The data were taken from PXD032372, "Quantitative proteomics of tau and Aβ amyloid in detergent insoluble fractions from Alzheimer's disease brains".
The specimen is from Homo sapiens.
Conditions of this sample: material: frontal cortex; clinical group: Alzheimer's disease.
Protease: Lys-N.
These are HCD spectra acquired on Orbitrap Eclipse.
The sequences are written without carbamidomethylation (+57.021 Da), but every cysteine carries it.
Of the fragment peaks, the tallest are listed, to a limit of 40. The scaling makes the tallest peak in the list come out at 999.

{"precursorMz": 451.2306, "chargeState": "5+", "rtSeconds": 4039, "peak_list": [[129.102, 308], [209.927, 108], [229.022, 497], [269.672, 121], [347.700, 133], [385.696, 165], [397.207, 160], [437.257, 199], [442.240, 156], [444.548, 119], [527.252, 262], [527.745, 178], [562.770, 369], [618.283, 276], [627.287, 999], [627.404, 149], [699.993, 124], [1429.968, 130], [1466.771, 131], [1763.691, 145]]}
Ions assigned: 397.207 y7²⁺, 527.252 y9²⁺, 562.770 y10²⁺, 627.287 y11²⁺, 618.283 y11-H2O²⁺, 385.696 b7-NH3²⁺, 442.240 b8-NH3²⁺
ID: KVKEGMNIVEAMERFGSRNG
Posterior probability: 60%
Precursor neutral mass: 2251.117 Da